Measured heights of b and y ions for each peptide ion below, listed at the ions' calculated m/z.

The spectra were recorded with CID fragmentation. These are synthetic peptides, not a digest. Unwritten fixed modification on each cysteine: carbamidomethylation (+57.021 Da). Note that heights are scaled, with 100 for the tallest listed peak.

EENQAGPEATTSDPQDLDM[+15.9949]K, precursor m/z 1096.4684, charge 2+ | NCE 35
409.1751 10 y3
501.1940 2 b4
522.2592 7 y4
572.2311 8 b5
629.2526 4 b6
637.2861 9 y5
765.3447 2 y6
782.3458 2 y14(2+)
810.8565 4 y15(2+)
846.3751 6 y16(2+)
855.3479 5 b8
862.3975 100 y7
910.4044 11 y17(2+)
926.3850 7 b9
967.4258 18 y18(2+)
977.4244 32 y8
1027.4327 9 b10
1031.9471 4 y19(2+)
1064.4564 39 y9
1128.4803 4 b11
1165.5042 35 y10
1215.5125 6 b12
1266.5519 35 y11
1330.5393 34 b13
1337.5890 24 y12
1466.6315 1 y13
1555.6506 4 b15
1563.6843 27 y14
1620.7058 44 y15
1670.6776 5 b16
1691.7429 12 y16
1783.7617 7 b17
1898.7887 5 b18

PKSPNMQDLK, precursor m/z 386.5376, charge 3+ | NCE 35
130.6021 4 y2(2+)
147.1128 5 y1
226.1550 8 b2
260.1969 82 y2
262.6450 3 b5(2+)
313.1870 2 b3
317.6651 2 y5(2+)
328.1653 2 b6(2+)
375.2238 12 y3
410.2398 1 b4
423.2129 1 y7(2+)
449.7080 100 b8(2+)
466.7289 2 y8(2+)
503.2824 9 y4
506.2500 2 b9(2+)
524.2827 1 b5
530.7764 6 y9(2+)
634.3229 5 y5
655.3232 2 b6

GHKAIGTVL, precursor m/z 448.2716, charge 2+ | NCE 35
132.1019 2 y1
195.0876 27 b2
231.1703 14 y2
323.1826 4 b3
332.2180 2 y3
333.1901 2 b7(2+)
351.2314 12 y7(2+)
382.7243 100 b8(2+)
389.2395 10 y4
394.2197 7 b4
419.7609 4 y8(2+)
502.3235 4 y5
507.3038 28 b5
564.3253 7 b6
573.3607 4 y6
665.3729 19 b7
701.4556 46 y7
764.4413 10 b8

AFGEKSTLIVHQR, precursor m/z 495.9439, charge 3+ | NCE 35
175.1190 5 y1
219.1128 7 b2
220.6219 16 y3(2+)
267.1396 2 b5(2+)
270.1561 17 y4(2+)
276.1343 2 b3
303.1775 17 y2
326.6981 9 y5(2+)
361.1794 13 b7(2+)
383.2401 4 y6(2+)
405.1768 5 b4
417.7214 2 b8(2+)
433.7640 2 y7(2+)
440.2365 66 y3
474.2635 7 b9(2+)
477.2800 7 y8(2+)
523.7977 2 b10(2+)
533.2719 3 b5
539.3049 63 y4
541.3275 14 y9(2+)
592.3271 10 b11(2+)
605.8488 5 y10(2+)
620.3038 2 b6
634.3595 100 y11(2+)
652.3889 19 y5
656.3564 4 b12(2+)
707.8937 10 y12(2+)
721.3515 8 b7
765.4730 12 y6
834.4356 36 b8
866.5207 1 y7
947.5197 17 b9
953.5527 3 y8
1046.5880 5 b10

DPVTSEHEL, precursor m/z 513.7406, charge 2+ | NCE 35
213.0870 11 b2
261.1445 2 y2
312.1554 38 b3
358.1665 2 y6(2+)
383.6719 27 b7(2+)
398.2034 11 y3
407.7007 13 y7(2+)
413.2031 35 b4
448.1932 35 b8(2+)
456.2271 25 y8(2+)
500.2351 6 b5
527.2460 8 y4
614.2780 49 y5
629.2777 1 b6
715.3257 100 y6
766.3366 10 b7
814.3941 17 y7
895.3792 6 b8

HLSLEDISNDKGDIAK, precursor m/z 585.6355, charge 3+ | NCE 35
218.1499 3 y2
223.6341 9 y4(2+)
251.1503 23 b2
252.1448 3 y5(2+)
290.6581 3 b5(2+)
316.1923 4 y6(2+)
331.2340 15 y3
338.1823 2 b3
373.7058 1 y7(2+)
430.7273 3 y8(2+)
448.2296 2 b8(2+)
451.2664 3 b4
474.2433 10 y9(2+)
503.2824 7 y5
505.2511 1 b9(2+)
530.7853 38 y10(2+)
562.7646 3 b10(2+)
580.3090 2 b5
631.3774 6 y6
652.8201 7 y12(2+)
695.3359 38 b6
709.3621 8 y13(2+)
712.8362 37 b13(2+)
746.4043 6 y7
752.8781 100 y14(2+)
769.3783 4 b14(2+)
804.8969 5 b15(2+)
808.4199 12 b7
809.4202 38 y15(2+)
860.4472 6 y8
895.4520 2 b8
947.4792 11 y9
1009.4949 1 b9
1060.5634 2 y10
1124.5219 4 b10
1175.5902 3 y11

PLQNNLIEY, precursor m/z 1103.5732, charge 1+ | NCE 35
339.2027 18 b3
424.2078 1 y3
453.2456 31 b4
537.2919 2 y4
567.2885 24 b5
651.3348 4 y5
680.3726 69 b6
765.3777 22 y6
793.4567 80 b7
893.4363 9 y7
922.4993 100 b8
1006.5204 2 y8